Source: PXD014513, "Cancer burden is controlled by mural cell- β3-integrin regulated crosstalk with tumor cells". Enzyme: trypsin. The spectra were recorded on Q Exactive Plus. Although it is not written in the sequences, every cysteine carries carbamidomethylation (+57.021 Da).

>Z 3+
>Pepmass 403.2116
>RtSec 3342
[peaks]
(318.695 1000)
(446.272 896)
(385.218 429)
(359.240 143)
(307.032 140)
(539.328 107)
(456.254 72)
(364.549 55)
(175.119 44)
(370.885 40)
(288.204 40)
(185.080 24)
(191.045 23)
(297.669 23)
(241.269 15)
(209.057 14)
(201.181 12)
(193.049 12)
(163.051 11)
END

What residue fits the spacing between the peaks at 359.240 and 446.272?
The gap comes to 87.032. The residue that fits is serine (S), residue mass 87.032.

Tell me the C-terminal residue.
Arginine, i.e. R.

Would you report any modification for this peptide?
Yes (phosphorylation on S5).

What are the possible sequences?
RIDIS[Phospho]PSALR
ID confidence: 98%
Close rivals: -

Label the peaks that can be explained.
[(446.272, "y4"), (385.218, "b3"), (359.240, "y3"), (175.119, "y1"), (288.204, "y2")]

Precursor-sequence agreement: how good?
The mass error is +0.6 ppm, as the calculated m/z is 403.2113.

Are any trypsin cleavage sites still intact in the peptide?
1 altogether: after R1.

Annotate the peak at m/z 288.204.
m/z 288.204: y2, the last 2 residues (LR), charge 1+.

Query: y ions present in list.
y1, y2, y3 and y4.